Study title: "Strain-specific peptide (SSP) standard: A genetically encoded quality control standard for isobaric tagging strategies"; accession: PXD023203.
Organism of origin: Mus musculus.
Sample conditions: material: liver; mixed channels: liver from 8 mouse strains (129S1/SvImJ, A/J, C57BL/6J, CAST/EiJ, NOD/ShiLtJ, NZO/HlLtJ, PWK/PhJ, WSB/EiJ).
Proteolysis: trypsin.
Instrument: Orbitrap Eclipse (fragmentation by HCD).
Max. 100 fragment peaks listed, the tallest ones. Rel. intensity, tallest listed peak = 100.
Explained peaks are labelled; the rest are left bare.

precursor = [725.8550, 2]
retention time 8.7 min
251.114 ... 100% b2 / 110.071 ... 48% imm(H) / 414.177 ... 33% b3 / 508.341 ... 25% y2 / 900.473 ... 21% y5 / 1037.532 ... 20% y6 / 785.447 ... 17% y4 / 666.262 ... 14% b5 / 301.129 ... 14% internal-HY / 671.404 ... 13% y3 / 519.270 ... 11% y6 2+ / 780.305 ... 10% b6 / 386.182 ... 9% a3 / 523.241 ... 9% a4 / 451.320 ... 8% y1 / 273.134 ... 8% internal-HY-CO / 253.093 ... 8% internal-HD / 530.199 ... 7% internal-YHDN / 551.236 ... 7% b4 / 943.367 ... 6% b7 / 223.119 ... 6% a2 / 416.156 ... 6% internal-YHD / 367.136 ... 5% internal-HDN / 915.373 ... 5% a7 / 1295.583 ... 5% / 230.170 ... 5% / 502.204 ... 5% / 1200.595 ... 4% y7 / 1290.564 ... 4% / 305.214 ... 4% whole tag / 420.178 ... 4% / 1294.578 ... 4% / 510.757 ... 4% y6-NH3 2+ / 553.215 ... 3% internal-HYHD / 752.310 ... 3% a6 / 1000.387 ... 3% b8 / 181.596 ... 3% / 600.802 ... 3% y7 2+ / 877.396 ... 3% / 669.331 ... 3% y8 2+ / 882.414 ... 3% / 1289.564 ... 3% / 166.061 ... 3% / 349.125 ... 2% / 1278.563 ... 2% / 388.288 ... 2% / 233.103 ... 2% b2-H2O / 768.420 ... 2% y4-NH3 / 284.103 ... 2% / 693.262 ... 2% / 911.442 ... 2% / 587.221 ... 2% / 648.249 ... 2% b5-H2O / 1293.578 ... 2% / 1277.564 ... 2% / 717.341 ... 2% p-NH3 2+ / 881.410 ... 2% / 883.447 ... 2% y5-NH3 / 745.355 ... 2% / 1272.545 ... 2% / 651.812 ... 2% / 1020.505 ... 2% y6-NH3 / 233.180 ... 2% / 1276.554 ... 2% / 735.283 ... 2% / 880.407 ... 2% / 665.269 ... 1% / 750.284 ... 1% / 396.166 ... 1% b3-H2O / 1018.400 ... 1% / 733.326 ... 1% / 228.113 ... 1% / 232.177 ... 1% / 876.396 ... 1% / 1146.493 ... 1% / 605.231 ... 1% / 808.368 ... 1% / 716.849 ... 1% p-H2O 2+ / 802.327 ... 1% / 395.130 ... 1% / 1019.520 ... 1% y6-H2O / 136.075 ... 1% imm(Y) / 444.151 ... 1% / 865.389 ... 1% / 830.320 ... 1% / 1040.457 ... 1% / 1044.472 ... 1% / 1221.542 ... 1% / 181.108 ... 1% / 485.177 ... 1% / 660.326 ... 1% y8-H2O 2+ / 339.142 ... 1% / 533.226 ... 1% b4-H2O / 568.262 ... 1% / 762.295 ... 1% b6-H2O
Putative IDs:
- (ac)-AHYHDNYGK(tmtpro) (0.99)
PTMs: acetylation on the N-terminus and a TMTpro tag on K9 | Elemental formula: C59[13C]7H92N16[15N]2O19 | Precursor error: -0.5 ppm | Explained intensity: 82% | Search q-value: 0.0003 | Taxon: Mus musculus | Order taken from the database: none